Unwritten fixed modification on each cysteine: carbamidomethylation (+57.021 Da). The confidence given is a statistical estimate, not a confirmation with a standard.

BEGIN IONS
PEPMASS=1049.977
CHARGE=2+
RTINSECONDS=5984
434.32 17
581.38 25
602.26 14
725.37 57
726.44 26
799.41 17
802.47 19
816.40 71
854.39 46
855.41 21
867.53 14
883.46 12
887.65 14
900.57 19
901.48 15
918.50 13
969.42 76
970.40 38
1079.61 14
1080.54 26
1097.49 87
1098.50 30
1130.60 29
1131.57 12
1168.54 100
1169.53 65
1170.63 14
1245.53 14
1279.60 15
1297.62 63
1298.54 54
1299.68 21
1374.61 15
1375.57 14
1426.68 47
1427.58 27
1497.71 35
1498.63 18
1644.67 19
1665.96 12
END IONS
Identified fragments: 434.32 y4+, 581.38 y5+, 725.37 y7+, 854.39 y8+, 969.42 y9+, 1097.49 y10+, 1168.54 y11+, 1297.62 y12+, 1426.68 y13+, 1497.71 y14+, 1644.67 y15+, 887.65 y16++, 602.26 b5+, 802.47 b7+, 1130.60 b10+, 1245.53 b11+, 1374.61 b12+, 1080.54 y10-NH3+, 1279.60 y12-H2O+, 726.44 y7+ M+1, 855.41 y8+ M+1, 970.40 y9+ M+1, 1098.50 y10+ M+1, 1131.57 b10+ M+1, 1169.53 y11+ M+1, 1298.54 y12+ M+1, 1375.57 b12+ M+1, 1427.58 y13+ M+1, 1498.63 y14+ M+1
Likeliest peptide: VLLEM(+15.99)AEEAQDEGSFSEAK - confident
Mods: oxidation on M5 | Monoisotopic mass: 2097.9412 Da | Cleavages seen: 12 of 18 | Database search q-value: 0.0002 | Source protein: Peptide chain release factor 2 (prfB, A0A1Z3N9J7) | Taxon: Bdellovibrio bacteriovorus | Measured neutral mass: 2097.939 Da | Order not shown by the fragments: V1-L3, G13-S14, S16-K19

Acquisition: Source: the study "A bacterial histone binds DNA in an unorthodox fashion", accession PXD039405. Sample details: organism: Bdellovibrio bacteriovorus; material: cells; extract: sucrose gradient top fraction (soluble cytosolic proteins); method: LTQ Orbitrap Velos, CID, 120 min stepped gradient. The digestion used trypsin. Fragmentation technique: CID. MS2 resolution: low (0.5 m/z tolerance).